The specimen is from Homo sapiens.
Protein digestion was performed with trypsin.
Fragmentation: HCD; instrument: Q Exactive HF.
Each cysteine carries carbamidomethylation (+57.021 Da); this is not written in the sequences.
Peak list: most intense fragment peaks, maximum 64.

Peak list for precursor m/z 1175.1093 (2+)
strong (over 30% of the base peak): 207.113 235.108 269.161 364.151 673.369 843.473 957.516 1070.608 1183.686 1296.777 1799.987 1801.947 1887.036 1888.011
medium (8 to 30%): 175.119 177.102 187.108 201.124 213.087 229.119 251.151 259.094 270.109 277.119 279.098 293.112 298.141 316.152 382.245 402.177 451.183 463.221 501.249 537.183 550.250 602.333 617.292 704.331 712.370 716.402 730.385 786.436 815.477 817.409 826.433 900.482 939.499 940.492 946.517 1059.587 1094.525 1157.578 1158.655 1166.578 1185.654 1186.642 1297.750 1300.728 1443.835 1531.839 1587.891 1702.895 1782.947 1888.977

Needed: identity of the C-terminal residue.
The residue is leucine or isoleucine (L/I).

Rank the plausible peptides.
SFEVSPDGSFLLINGIAGYLHL - 99%

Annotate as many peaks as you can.
269.161 -> y2, 382.245 -> y3, 602.333 -> y5, 673.369 -> y6, 843.473 -> y8, 957.516 -> y9, 1070.608 -> y10, 1183.686 -> y11, 1296.777 -> y12, 1443.835 -> y13, 1587.891 -> y15, 1799.987 -> y17, 900.482 -> y17++, 235.108 -> b2, 364.151 -> b3, 463.221 -> b4, 550.250 -> b5, 251.151 -> y2-H2O, 940.492 -> y9-NH3, 1782.947 -> y17-NH3, 207.113 -> a2, 187.108 -> internal VS, 201.124 -> internal EV-CO, 213.087 -> internal PD, 229.119 -> internal EV, 270.109 -> internal PDG, 277.119 -> internal FE, 298.141 -> internal EVS-H2O, 316.152 -> internal EVS, 617.292 -> internal PDGSFL

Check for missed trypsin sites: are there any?
None.

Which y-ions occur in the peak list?
y2, y3, y5, y6, y8, y9, y10, y11, y12, y13, y15 and y17.

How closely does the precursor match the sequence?
The error is -0.5 ppm relative to the theoretical m/z of 1175.1099.

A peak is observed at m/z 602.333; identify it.
The identity of the m/z 602.333 peak is y5: the last 5 residues (GYLHL), charge 1+.